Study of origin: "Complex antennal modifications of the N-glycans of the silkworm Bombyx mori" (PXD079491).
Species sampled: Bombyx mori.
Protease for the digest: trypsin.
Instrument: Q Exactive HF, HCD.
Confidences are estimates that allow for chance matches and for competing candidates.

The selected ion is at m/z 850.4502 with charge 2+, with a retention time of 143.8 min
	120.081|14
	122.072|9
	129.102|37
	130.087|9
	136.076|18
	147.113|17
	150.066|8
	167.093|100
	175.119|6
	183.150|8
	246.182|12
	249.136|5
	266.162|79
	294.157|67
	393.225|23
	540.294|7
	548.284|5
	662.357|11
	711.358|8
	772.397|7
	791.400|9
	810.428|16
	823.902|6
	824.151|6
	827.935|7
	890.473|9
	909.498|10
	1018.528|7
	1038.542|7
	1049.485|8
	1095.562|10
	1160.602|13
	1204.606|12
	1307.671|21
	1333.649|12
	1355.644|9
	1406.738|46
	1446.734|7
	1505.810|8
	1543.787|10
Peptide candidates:
1. H(+57.02)VVFGNVVEGMEVVK, uncertain
2. (+57.02)-HVVFGNVVEGMEVVK, outside chance
The doubt is over which residue is modified.
Peaks accounted for for the leading candidate: {"120.081": "imm F", "129.102": "y1-H2O", "130.087": "y1-NH3", "147.113": "y1", "167.093": "a1", "246.182": "y2", "266.162": "a2", "294.157": "b2", "393.225": "b3", "540.294": "b4", "548.284": "b10^2", "662.357": "y6", "711.358": "b6", "791.400": "y7", "810.428": "b7", "890.473": "y8", "909.498": "b8", "1038.542": "b9", "1095.562": "b10", "1160.602": "y11", "1307.671": "y12", "1355.644": "b12", "1406.738": "y13", "1505.810": "y14"}